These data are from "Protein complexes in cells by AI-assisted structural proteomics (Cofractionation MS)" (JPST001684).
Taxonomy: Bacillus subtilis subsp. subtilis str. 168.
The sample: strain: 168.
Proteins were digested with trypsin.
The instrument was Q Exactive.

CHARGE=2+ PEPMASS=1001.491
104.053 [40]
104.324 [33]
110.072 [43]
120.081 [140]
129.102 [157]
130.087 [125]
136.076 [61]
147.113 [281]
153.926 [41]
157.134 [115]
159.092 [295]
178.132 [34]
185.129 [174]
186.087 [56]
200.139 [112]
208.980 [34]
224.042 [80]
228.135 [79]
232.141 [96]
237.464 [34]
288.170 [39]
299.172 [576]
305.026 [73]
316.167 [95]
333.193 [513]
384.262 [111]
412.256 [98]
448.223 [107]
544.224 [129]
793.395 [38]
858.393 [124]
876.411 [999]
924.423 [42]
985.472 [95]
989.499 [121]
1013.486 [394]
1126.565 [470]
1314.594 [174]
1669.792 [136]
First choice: IANLFEGMHIPTTEDWK - 99%
Modified residues: none
Calculated monoisotopic mass: 2000.9666 Da
Share of listed intensity explained: 73%
Bond coverage: 9 of 16
Protein's organism: Bacillus subtilis
Order taken from the database: I1-A2, F5-E6, G7-H9, P11-E14
Annotated peaks:
104.053 [40] "imm(M)"
104.324 [33] "?"
110.072 [43] "imm(H)"
120.081 [140] "imm(F)"
129.102 [157] "y(1)-H2O+"
130.087 [125] "y(1)-NH3+"
136.076 [61] "?"
147.113 [281] "y(1)+"
153.926 [41] "?"
157.134 [115] "a(2)+"
159.092 [295] "imm(W)"
178.132 [34] "?"
185.129 [174] "b(2)+"
186.087 [56] "int(AN)"
200.139 [112] "int(NL-CO)"
208.980 [34] "?"
224.042 [80] "?"
228.135 [79] "int(NL)"
232.141 [96] "?"
237.464 [34] "?"
288.170 [39] "?"
299.172 [576] "b(3)+"
305.026 [73] "?"
316.167 [95] "y(2)-NH3+"
333.193 [513] "y(2)+"
384.262 [111] "a(4)+"
412.256 [98] "b(4)+"
448.223 [107] "y(3)+"
544.224 [129] "int(PTTED)"
793.395 [38] "?"
858.393 [124] "y(7)-H2O+"
876.411 [999] "?"
924.423 [42] "?"
985.472 [95] "?"
989.499 [121] "y(8)+"
1013.486 [394] "b(9)+"
1126.565 [470] "b(10)+"
1314.594 [174] "y(11)+"
1669.792 [136] "b(15)+"